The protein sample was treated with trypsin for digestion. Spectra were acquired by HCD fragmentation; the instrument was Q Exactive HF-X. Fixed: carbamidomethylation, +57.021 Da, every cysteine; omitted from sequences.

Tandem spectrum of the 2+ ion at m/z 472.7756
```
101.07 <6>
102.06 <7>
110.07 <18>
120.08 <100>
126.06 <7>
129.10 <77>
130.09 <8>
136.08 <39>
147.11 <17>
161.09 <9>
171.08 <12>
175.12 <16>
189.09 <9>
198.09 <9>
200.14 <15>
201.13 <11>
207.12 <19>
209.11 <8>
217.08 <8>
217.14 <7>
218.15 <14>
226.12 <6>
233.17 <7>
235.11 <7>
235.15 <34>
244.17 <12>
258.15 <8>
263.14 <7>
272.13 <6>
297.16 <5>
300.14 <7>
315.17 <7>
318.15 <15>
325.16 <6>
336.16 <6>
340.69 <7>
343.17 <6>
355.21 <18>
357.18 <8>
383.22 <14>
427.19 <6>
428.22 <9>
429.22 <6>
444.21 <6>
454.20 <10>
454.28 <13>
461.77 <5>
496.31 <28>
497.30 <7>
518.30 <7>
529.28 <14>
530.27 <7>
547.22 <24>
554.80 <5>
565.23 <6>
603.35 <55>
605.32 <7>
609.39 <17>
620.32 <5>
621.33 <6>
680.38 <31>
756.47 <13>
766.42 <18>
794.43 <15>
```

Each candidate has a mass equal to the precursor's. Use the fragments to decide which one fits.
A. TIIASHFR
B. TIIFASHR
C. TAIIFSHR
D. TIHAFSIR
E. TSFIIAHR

E, sequence TSFIIAHR. b and y ion matches: 1 for A, 1 for B, 1 for C, 1 for D and 6 for E.

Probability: 0.99
Assignments:
Imm-H	110.07
Imm-F	120.08
a2	161.09
b2-H2O	171.08
y1	175.12
b2	189.09
b3-H2O	318.15
b3	336.16
y3	383.22
y4	496.31
y5	609.39
y6	756.47
Likely interfering peptide: QSFSDLTDAKNPEVHAK, charge 4, m/z 472.49; its peaks: y1 147.11, y2 218.15, y3 355.21, y4 454.28, b5 565.23, y6 680.38, y7 794.43